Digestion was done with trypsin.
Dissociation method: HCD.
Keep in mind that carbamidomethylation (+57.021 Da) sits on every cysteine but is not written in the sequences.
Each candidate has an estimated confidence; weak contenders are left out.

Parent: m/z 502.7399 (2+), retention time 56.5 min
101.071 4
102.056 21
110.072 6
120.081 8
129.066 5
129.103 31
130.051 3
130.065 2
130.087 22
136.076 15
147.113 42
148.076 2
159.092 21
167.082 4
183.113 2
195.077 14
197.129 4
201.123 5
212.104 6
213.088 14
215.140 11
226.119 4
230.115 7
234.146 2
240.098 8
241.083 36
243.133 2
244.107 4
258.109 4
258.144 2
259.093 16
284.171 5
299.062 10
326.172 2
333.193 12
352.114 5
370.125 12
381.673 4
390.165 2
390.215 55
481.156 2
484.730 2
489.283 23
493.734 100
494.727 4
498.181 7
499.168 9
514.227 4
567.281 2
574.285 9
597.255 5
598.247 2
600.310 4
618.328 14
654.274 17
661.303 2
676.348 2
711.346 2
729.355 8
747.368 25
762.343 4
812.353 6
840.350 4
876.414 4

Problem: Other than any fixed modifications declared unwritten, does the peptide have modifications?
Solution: No modifications to list.

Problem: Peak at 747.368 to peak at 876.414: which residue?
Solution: Between the peaks lies a gap of 129.046, matching glutamate (E), for which the residue mass is 129.043.

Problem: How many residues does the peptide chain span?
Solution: 8 residues in total.

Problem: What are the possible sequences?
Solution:
1. QEEEVGWK (0.99)

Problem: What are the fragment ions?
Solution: 493.734 precursor-H2O 2+, 390.215 y3, 147.113 y1, 241.083 b2-NH3, 129.103 y1-H2O, 747.368 y6, 489.283 y4, 130.087 y1-NH3, 102.056 E immonium, 159.092 W immonium, 654.274 b6-H2O, 259.093 int(EE), 618.328 y5, 333.193 y2, 370.125 b3-NH3, 499.168 b4-NH3, 240.098 b2-H2O, 729.355 y6-H2O, 498.181 b4-H2O, 230.115 a2, 597.255 b5-H2O, 101.071 a1, 244.107 int(GW), 258.109 b2, 600.310 y5-H2O, 876.414 y7, 840.350 b7-H2O

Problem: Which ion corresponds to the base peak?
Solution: m/z 493.734 is precursor-H2O 2+: the whole peptide after loss of water.